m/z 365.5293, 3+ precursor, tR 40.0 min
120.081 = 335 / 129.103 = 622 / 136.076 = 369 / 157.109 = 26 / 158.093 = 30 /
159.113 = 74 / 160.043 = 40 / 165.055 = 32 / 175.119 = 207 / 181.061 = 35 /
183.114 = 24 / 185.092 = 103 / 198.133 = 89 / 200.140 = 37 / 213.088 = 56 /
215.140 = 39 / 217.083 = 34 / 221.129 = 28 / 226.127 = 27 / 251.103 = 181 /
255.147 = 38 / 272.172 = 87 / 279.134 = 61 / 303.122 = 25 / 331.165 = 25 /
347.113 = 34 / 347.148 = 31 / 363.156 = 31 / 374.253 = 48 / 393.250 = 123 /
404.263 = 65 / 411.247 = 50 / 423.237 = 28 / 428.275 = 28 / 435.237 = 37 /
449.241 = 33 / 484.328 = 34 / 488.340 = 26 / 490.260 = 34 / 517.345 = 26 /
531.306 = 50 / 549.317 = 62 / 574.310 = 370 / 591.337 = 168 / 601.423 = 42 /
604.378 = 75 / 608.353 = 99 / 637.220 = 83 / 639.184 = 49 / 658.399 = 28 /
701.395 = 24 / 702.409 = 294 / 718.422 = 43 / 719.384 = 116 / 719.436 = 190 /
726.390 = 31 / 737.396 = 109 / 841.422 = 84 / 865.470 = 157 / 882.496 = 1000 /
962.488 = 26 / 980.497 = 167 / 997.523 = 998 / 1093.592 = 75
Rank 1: PDYKYRPR, 0.99
Chemical formula: C50H75N15O13 | Theoretical neutral mass: 1093.5669 Da | Matched intensity: 58% | Precursor neutral mass: 1093.566 Da | Order not fixed by the main ion series: none
Explained peaks: y1 175.12; y2 272.17; y3 428.28; y4 591.34; y5 719.44; y6 882.50; y7 997.52; b2 213.09; y1-H2O 157.11; y1-NH3 158.09; y2-NH3 255.15; y3-NH3 411.25; y4-NH3 574.31; y5-NH3 702.41; y6-NH3 865.47; y7-NH3 980.50; y7-H2O²⁺ 490.26; a2 185.09; imm(Y) 136.08

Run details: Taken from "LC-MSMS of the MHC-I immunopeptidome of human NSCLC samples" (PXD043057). The sample is from Homo sapiens. Conditions of this sample: material: lung tumor tissue; clinical group: non-small cell lung carcinoma; extract: MHC class I immunoprecipitation (W6/32), eluted peptides. Was there a digestion step? No, the peptides were measured without protease treatment. The data come from orbitrap.